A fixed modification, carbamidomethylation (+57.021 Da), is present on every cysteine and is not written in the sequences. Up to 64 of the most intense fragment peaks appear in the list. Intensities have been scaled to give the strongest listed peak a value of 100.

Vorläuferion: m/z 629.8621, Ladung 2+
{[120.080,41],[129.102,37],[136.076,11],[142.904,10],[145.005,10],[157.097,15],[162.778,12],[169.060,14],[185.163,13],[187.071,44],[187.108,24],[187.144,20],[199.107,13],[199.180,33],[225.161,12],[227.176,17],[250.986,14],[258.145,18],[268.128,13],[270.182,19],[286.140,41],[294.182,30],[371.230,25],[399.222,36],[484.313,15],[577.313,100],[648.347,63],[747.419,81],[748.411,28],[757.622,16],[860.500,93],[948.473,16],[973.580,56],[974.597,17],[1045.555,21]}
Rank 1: Q[+0.9840]GVLLVAPWFK
Conf.: 98%
Mods: deamidation on Q1
Precursor mass error: -2.0 ppm
Bonds covered: 7 of 10
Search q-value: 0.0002
What each peak is: 577.313 (y4) | 860.500 (y7) | 747.419 (y6) | 648.347 (y5) | 973.580 (y8) | 187.071 (b2) | 120.080 (imm(F)) | 286.140 (b3) | 129.102 (y1-18) | 399.222 (b4) | 199.180 (internal LL-28) | 294.182 (y2) | 371.230 (a4) | 270.182 (internal GVL) | 258.145 (a3) | 227.176 (internal LL) | 157.097 (internal GV) | 169.060 (b2-18) | 268.128 (b3-18)

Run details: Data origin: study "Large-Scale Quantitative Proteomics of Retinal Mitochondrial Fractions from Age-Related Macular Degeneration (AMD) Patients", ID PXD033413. The sample was prepared from Homo sapiens. Sample conditions: material: retinal pigment epithelium, organelle-enriched fraction; clinical group: no AMD (Minnesota Grading System stage 1). Proteins were cut into peptides with trypsin. Measured on Orbitrap Fusion Lumos.